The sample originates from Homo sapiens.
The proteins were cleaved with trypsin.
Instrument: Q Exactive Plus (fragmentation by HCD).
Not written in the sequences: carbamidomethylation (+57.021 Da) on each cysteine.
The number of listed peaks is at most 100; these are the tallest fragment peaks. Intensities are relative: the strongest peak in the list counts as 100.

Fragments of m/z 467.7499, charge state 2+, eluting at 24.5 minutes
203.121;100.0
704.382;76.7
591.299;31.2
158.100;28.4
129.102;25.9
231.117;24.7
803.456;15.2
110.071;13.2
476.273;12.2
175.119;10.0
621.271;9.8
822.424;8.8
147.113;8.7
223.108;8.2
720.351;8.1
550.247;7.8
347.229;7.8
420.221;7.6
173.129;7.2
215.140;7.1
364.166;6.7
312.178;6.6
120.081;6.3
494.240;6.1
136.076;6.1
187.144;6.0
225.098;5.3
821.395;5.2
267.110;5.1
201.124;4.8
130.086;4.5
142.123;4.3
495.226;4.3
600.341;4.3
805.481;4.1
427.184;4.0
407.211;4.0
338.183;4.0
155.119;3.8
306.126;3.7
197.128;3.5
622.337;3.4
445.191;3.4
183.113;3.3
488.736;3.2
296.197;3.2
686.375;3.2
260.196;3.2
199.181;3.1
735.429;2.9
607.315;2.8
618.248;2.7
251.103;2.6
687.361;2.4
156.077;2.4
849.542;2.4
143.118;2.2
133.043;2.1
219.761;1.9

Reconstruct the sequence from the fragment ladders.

Converting the precursor at m/z 467.7499 (2+) to neutral mass gives 933.485 Da.

In the y series, reading runs from the C-terminus and begins at water plus a proton (19.018):
y1 147.113: +128.095 = K
y2 260.196: +113.083 = L/I
y3 347.229: +87.033 = S
y4 476.273: +129.044 = E
y5 591.299: +115.026 = perhaps D
y6 704.382: +113.083 = L/I
y7 803.456: +99.074 = V
Final y -> MH+: 131.04 = M

Reading, N- to C-terminus: MVL(115.026 Da)ESLK (unresolved stretches are given as masses). L = Leu or Ile.

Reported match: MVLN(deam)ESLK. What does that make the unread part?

115.026 = N(deam) (calculated 115.027)
The peptide's calculated mass is 933.484 Da.

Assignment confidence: confident, 99%
Peak assignments: {"y1 +K": 147.113, "y2 +L": 260.196, "y3 +S": 347.229, "y4 +E": 476.273, "y5 +N(deam)": 591.299, "y6 +L": 704.382, "y7 +V": 803.456, "b2 +MV": 231.117, "y1-18": 129.102, "y1-17": 130.086, "y6-18": 686.375, "y6-17": 687.361, "a2": 203.121, "int(SL-28)": 173.129, "int(SL-18)": 183.113, "int(SL)": 201.124, "int(LN(deam)ES)": 445.191}